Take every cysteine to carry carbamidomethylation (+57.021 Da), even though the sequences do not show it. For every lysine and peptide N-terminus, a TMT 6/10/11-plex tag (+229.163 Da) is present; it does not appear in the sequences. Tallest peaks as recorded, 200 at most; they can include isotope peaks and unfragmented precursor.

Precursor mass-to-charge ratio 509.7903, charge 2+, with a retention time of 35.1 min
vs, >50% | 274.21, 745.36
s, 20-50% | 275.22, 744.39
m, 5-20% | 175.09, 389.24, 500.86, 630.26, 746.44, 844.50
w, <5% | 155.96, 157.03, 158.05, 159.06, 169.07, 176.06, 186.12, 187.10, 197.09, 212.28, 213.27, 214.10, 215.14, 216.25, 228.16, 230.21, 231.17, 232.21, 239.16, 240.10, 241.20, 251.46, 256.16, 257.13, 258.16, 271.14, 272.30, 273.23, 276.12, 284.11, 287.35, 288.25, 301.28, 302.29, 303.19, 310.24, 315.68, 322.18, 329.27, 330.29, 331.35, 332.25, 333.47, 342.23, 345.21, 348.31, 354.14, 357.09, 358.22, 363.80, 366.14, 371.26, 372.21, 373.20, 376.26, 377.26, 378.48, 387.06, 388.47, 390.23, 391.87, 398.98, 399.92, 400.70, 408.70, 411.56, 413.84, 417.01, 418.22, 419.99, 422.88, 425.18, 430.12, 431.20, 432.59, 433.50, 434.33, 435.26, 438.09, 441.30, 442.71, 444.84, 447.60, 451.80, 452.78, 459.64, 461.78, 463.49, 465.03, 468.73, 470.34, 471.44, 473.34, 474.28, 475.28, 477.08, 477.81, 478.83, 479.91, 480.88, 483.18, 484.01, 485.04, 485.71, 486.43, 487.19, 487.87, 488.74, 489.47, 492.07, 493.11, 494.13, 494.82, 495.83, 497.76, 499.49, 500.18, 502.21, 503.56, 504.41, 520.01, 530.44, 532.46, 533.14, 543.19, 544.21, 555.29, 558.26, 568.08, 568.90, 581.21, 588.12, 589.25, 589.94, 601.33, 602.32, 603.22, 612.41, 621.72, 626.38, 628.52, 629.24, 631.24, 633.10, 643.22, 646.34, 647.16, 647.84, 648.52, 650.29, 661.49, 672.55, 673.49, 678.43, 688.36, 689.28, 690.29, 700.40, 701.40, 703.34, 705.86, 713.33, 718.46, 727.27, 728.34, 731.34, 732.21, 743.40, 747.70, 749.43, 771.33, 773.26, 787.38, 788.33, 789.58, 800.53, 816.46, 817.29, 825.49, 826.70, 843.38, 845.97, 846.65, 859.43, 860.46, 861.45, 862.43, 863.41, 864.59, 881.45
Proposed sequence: VTAQ[Deamidated]DVR
Posterior probability: 98%
Elemental formula: C40[13C]4H76N11[15N]O15
Precursor error: +0.3 ppm
Intensity explained: 59%
Bond coverage: 4 of 6
Source protein: Moesin (MSN, P26038)
Residues: 65-71
Measured neutral mass: 1017.566 Da
Order taken from the database: T2-Q4
Fragment ions: 175.09 y_1; 257.13 y_2-NH3; 274.21 y_2; 329.27 b_1; 389.24 y_3; 390.23 y_3+i; 500.86 p-H2O^2; 630.26 b_4; 631.24 b_4+i; 690.29 y_6; 745.36 b_5; 746.44 b_5+i; 844.50 b_6

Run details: The origin of the sample is Homo sapiens. BALF supernatant filtered, concentrated, albumin/IgG depleted, acetone precipitated, FASP trypsin digestion, TMT 10-plex labelling, pooled, C18 StageTip high-pH fractionation (10 fractions); nanoLC C18, Orbitrap Fusion Lumos, positive DDA SPS-MS3. The sample: material: bronchoalveolar lavage fluid supernatant; mixed groups: active TB pretreatment and end of treatment in one TMT set; extract: albumin and IgG depleted, C18 StageTip fractionated peptides; fraction: fraction 1. Proteolytic enzyme: trypsin. Run on Orbitrap Fusion Lumos, fragmented with CID. MS2 resolution: low (0.5 m/z tolerance).